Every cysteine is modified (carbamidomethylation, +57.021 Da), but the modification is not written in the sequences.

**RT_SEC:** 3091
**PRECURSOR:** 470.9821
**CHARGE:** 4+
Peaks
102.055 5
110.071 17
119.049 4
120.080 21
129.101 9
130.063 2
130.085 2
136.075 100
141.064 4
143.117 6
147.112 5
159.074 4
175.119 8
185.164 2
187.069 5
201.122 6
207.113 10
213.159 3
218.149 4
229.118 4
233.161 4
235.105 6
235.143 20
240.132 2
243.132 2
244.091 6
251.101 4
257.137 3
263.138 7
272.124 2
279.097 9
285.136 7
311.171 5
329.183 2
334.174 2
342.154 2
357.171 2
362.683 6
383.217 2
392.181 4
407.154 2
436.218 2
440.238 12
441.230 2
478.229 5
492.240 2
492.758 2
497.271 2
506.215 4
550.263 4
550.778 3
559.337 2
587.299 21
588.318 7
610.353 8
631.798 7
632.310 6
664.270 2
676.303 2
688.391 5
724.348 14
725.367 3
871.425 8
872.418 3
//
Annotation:
175.12 → y1
383.22 → y3
440.24 → y4
587.30 → y5
724.35 → y6
362.68 → y6++
871.43 → y7
436.22 → y7++
492.76 → y8++
550.26 → y9++
631.80 → y10++
478.23 → y12+++
263.14 → b2
334.17 → b3
506.22 → b5
235.14 → a2
159.07 → internal-AD-CO
187.07 → internal-AD
201.12 → internal-DL-CO
207.11 → internal-YA-CO
229.12 → internal-DL
235.11 → internal-YA
244.09 → internal-ADG
251.10 → internal-YD-CO
279.10 → internal-YD
342.15 → internal-HFG
357.17 → internal-ADGI
392.18 → internal-IYD
407.15 → internal-YADG
110.07 → immonium H
120.08 → immonium F
136.08 → immonium Y
Ranking:
  VYADGIYDLFHFGHAR (very strong)
Mods: none
Precursor mass error: -0.7 ppm
Backbone bonds with an ion: 13 of 15
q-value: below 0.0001

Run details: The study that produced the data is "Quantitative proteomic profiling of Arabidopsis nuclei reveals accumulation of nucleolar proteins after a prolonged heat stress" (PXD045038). The sample is from Arabidopsis thaliana. Sample details: strain: Col-0; material: seedling nuclei; time: 15-day-old seedlings; medium: MS medium with 1% sucrose; extract: nuclear protein extract. Protease used: trypsin. Instrument used: Q Exactive Plus.